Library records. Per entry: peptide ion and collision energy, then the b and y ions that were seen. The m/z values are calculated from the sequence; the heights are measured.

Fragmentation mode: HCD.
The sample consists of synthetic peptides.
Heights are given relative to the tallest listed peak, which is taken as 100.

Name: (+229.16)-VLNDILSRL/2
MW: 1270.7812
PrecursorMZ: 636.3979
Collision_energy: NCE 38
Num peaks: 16
132.102 2 y1
288.203 3 y2
329.239 43 b1
375.235 7 y3
442.323 15 b2
488.319 26 y4
556.366 9 b3
570.851 26 b8^2
601.403 65 y5
671.393 100 b4
716.430 3 y6
784.477 30 b5
830.473 15 y7
897.561 12 b6
943.557 21 y8
984.593 5 b7

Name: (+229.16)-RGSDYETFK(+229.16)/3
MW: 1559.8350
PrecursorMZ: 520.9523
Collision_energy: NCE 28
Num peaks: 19
193.639 2 b1^2
262.176 3 y2^2
265.666 1 b3^2
312.700 2 y3^2
323.180 100 b4^2
376.276 39 y1
386.271 2 b1
404.711 7 b5^2
469.232 23 b6^2
519.756 6 b7^2
523.344 26 y2
624.392 26 y3
645.352 12 b4
753.434 8 y4
808.415 2 b5
916.498 18 y5
937.458 4 b6
1038.505 2 b7
1185.574 2 b8

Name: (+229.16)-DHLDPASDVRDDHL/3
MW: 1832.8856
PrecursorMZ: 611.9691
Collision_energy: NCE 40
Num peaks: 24
132.102 3 y1
241.632 21 b2^2
269.161 9 y2
345.197 54 b1
355.687 67 b4^2
377.696 5 y6^2
384.188 3 y3
404.214 3 b5^2
482.256 100 b2
499.215 2 y4
540.762 2 b8^2
562.770 2 y10^2
595.340 12 b3
655.316 2 y5
668.346 1 b10^2
710.367 61 b4
725.860 1 b11^2
754.384 29 y6
783.373 5 b12^2
869.411 5 y7
956.443 11 y8
1027.480 9 y9
1080.516 4 b8
1124.533 13 y10

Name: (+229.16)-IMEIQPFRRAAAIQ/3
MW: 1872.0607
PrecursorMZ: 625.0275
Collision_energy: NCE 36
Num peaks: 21
147.076 81 y1
260.160 18 y2
331.198 1 y3
343.254 23 b1
393.241 1 y7^2
474.295 18 b2
515.301 17 y9^2
579.331 3 y10^2
603.337 100 b3
622.855 6 b8^2
629.373 8 y6
635.873 54 y11^2
700.394 2 y12^2
700.905 6 b9^2
716.421 38 b4
765.914 18 y13^2
771.942 7 b11^2
807.461 8 b12^2
844.480 16 b5
864.003 3 b13^2
1029.595 4 y9

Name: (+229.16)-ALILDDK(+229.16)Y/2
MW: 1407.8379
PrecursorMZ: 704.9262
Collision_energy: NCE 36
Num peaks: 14
182.081 1 y1
301.207 68 b1
414.291 82 b2
527.375 64 b3
539.339 100 y2
614.389 11 b7^2
640.460 30 b4
654.366 52 y3
755.486 51 b5
769.393 31 y4
870.513 58 b6
882.477 53 y5
995.561 32 y6
1108.645 26 y7

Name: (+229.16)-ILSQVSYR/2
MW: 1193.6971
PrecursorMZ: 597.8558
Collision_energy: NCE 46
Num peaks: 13
175.119 100 y1
338.182 9 y2
343.254 41 b1
425.214 8 y3
456.338 31 b2
524.283 7 y4
543.370 27 b3
652.341 3 y5
671.429 29 b4
739.373 8 y6
770.497 5 b5
852.457 13 y7
857.529 2 b6

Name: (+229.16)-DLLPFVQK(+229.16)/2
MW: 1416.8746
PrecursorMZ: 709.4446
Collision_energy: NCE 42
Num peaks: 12
345.197 100 b1
376.276 28 y1
458.281 78 b2
504.334 24 y2
571.365 45 b3
603.403 14 y3
668.418 5 b4
750.471 6 y4
815.486 7 b5
847.524 33 y5
914.555 3 b6
960.608 3 y6